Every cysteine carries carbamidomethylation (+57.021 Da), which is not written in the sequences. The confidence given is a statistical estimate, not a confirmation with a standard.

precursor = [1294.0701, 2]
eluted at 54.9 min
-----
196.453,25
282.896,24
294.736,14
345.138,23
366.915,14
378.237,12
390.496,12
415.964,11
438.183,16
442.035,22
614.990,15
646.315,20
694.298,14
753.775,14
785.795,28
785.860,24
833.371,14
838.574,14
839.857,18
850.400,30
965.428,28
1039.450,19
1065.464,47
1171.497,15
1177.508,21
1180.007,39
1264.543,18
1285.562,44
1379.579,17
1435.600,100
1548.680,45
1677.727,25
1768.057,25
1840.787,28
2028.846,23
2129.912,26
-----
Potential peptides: {"IDSAATSTYEIGNSPDDRGQACMK": "99%"}
Modifications: only the fixed ones; Molecular formula: C104H167N31O42S2; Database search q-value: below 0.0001; Protein match: Low molecular weight phosphotyrosine protein phosphatase (ACP1, A0A671XJT3); Residues: 42-65; Taxon: Sparus aurata
Identified fragments:
-----
196.453,25 <unassigned>
282.896,24 <unassigned>
294.736,14 <unassigned>
345.138,23 <DSAA internal>
366.915,14 <unassigned>
378.237,12 <unassigned>
390.496,12 <unassigned>
415.964,11 <unassigned>
438.183,16 <y3>
442.035,22 <unassigned>
614.990,15 <unassigned>
646.315,20 <unassigned>
694.298,14 <y6>
753.775,14 <unassigned>
785.795,28 <unassigned>
785.860,24 <unassigned>
833.371,14 <y7-NH3>
838.574,14 <unassigned>
839.857,18 <unassigned>
850.400,30 <y7>
965.428,28 <y8>
1039.450,19 <b10>
1065.464,47 <y19 2+>
1171.497,15 <y22-NH3 2+>
1177.508,21 <y10>
1180.007,39 <y22 2+>
1264.543,18 <y11>
1285.562,44 <parent-NH3 2+>
1379.579,17 <unassigned>
1435.600,100 <y13>
1548.680,45 <y14>
1677.727,25 <y15>
1768.057,25 <unassigned>
1840.787,28 <y16>
2028.846,23 <y18>
2129.912,26 <y19>
-----

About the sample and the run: Taxonomy: Sparus aurata. Protease: trypsin. Spectra were acquired on Q Exactive.